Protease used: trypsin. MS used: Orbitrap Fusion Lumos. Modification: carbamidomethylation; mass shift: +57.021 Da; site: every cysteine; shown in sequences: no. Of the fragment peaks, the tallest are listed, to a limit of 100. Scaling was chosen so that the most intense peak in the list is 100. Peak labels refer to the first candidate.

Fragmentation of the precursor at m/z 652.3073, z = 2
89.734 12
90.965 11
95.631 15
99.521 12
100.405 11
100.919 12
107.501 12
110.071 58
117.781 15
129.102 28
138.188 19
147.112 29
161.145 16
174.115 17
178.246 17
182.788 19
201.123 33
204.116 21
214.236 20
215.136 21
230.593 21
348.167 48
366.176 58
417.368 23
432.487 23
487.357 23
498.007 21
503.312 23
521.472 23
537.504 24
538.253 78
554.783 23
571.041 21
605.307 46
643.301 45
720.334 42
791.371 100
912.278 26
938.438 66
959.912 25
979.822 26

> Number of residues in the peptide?
The peptide is 11 residues long.

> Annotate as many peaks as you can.
y1 +K (147.112), y5 (605.307), y6 +D (720.334), y7 +A (791.371), y8 +F (938.438), y9^2 +H (538.253), b3 +EVH (366.176), y1-H2O (129.102), b3-H2O (348.167), a2 (201.123), precursor-H2O^2 (643.301), Imm-H (110.071)

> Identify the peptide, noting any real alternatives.
EVHFADGCQLK (confidence 99%)

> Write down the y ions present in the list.
y1, y5, y6, y7, y8 and y9.

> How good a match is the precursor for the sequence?
The calculated m/z is 652.3086, so the error is -2.0 ppm.

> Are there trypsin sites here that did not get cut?
No, none.

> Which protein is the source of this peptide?
Cell surface protein (CUC04_01265, A0A2G9IEI3), residues 466 to 476 (shared; other genes: 1).